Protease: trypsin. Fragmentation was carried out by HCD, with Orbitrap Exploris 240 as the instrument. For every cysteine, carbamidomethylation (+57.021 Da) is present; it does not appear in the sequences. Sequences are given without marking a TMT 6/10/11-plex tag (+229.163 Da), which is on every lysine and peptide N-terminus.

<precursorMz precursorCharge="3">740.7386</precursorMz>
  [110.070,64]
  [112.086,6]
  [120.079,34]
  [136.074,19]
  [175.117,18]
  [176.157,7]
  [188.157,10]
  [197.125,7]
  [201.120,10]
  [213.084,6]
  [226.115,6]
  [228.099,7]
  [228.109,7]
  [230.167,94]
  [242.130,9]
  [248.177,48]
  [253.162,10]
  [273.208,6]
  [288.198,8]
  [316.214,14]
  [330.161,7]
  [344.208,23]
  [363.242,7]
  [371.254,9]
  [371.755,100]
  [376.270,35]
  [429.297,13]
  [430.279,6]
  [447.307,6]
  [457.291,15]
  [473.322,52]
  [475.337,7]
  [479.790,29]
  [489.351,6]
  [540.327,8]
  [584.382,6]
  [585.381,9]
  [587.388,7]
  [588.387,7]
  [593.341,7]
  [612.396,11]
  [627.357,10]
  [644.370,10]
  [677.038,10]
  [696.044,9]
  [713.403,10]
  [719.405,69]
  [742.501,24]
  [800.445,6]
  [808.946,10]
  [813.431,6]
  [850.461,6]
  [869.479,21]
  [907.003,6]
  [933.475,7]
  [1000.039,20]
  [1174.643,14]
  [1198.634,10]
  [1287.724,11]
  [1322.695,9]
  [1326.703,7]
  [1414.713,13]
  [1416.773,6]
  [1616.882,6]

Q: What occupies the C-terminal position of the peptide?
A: K = lysine.

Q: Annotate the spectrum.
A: {"y1": 376.270, "y2": 473.322, "y4": 742.501, "y4++": 371.755, "y6++": 479.790, "y8": 1174.643, "y9": 1287.724, "y9++": 644.370, "y10": 1416.773, "y12": 1616.882, "y12++": 808.946, "b1": 344.208, "b2": 457.291, "b6": 933.475, "y3-NH3": 612.396, "y4-NH3++": 363.242, "b3-CH4SO": 540.327, "b4-CH4SO": 627.357, "b6-CH4SO": 869.479, "b9-CH4SO": 1198.634, "b11-CH4SO": 1414.713, "a1": 316.214, "a2": 429.297, "prec-CH4SO+++": 719.405, "int SLE": 330.161, "immonium R-NH3": 112.086, "tag ion": 230.167}

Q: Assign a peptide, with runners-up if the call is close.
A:
#1 NLM(ox)SLELTDTDIRPK (prob. 99%)

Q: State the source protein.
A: E3 ubiquitin-protein ligase DZIP3 (Dzip3, Q7TPV2), residues 359 to 373.

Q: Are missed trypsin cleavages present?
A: None were missed.